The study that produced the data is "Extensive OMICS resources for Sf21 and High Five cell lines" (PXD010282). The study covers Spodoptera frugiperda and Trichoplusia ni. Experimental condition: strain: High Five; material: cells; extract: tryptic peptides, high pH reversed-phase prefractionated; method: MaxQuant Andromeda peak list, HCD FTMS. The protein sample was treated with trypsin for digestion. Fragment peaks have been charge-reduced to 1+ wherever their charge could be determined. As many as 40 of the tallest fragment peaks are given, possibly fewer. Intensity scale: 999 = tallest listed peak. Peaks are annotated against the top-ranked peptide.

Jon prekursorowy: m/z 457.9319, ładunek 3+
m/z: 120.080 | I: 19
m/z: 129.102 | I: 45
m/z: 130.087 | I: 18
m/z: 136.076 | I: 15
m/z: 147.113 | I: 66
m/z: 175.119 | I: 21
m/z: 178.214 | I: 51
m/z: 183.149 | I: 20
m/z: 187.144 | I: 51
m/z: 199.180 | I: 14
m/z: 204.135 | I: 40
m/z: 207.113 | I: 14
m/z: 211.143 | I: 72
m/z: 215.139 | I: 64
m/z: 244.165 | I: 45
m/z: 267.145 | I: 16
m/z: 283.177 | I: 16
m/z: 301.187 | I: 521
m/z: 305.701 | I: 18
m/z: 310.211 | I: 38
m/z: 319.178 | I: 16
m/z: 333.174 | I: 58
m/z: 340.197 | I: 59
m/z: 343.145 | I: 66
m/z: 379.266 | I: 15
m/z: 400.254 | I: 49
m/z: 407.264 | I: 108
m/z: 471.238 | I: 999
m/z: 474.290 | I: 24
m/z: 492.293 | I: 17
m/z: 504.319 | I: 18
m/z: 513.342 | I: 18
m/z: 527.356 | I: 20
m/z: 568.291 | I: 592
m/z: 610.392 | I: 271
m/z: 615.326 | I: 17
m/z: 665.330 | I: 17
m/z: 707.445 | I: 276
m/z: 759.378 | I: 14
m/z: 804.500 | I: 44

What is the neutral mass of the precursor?
1370.774 Da, which is the difference m/z − 1.00728 multiplied by 3.

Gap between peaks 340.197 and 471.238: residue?
A difference of 131.041 is observed; it matches methionine (M), residue mass 131.040.

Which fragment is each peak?
129.102 = y1-H2O; 130.087 = y1-NH3; 147.113 = y1; 183.149 = int(PI-CO); 204.135 = y2; 211.143 = int(PI); 283.177 = b3; 301.187 = y3; 305.701 = y6++; 310.211 = int(PIV); 333.174 = b7++; 340.197 = b4; 343.145 = int(GPGM); 400.254 = y4; 407.264 = int(PPIV); 471.238 = b5; 504.319 = int(PPPIV); 513.342 = y5; 568.291 = b6; 610.392 = y6; 707.445 = y7; 804.500 = y8

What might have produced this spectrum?
KGPGMPPPPIVPGK (99%)